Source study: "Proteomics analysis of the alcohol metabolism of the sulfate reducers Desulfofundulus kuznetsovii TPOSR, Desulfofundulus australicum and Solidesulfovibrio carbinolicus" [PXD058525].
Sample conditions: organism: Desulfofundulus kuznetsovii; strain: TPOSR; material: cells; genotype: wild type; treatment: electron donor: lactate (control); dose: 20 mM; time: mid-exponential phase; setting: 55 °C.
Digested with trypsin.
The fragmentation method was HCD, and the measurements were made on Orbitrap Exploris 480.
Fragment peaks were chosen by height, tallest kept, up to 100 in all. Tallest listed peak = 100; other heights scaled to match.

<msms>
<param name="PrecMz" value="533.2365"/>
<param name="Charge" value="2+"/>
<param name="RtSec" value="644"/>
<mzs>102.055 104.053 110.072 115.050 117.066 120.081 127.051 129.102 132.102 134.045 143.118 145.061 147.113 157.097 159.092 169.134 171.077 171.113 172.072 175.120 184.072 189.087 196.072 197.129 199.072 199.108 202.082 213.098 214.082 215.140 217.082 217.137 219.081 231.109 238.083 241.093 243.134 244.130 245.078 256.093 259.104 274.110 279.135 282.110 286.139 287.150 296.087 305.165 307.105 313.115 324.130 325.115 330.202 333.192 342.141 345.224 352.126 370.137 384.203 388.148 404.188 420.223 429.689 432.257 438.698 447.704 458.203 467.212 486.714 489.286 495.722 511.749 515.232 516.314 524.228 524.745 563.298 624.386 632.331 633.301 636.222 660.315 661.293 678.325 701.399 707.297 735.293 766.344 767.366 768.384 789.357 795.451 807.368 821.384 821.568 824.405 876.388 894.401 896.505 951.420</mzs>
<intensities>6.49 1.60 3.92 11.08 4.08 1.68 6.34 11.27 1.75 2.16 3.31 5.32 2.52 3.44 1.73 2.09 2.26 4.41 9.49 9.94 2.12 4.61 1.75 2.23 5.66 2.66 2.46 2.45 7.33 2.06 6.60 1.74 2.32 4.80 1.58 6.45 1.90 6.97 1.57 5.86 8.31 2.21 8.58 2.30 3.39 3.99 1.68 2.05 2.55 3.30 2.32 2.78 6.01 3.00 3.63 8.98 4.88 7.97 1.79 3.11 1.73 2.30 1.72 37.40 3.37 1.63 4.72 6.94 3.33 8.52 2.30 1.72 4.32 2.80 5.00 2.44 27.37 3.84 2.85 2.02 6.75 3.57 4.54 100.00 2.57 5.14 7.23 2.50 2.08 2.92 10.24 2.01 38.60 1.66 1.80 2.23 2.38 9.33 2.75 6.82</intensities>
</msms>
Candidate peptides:
- GGGSEN[Deamidated]MSGLR	moderate
- GGGSEN[Deamidated]MSGIR	very low
The sequence fits with Ile and with Leu.
Precursor neutral mass: 1064.458 Da
Annotated peaks (first sequence): immonium E (102.055), immonium M (104.053), b2 (115.050), GS-CO internal (117.066), GS-H2O internal (127.051), GL-CO internal (143.118), GS internal (145.061), GL internal (171.113), b3 (172.072), y1 (175.120), GGS-H2O internal (184.072), SE-CO internal (189.087), SE-H2O internal (199.072), GGS internal (202.082), SE internal (217.082), MS internal (219.081), a4 (231.109), b4-H2O (241.093), EN[Deamidated] internal (245.078), b4 (259.104), y3 (345.224), b5-H2O (370.137), b5 (388.148), y7(2+) (404.188), y4 (432.257), y8-H2O(2+) (438.698), y8(2+) (447.704), y9-H2O(2+) (467.212), y10-H2O(2+) (495.722), parent-H2O(2+) (524.228), y5 (563.298), y6-H2O (660.315), y6-NH3 (661.293), y6 (678.325), y7-H2O (789.357), y7 (807.368), y8-H2O (876.388), y8 (894.401), y9 (951.420)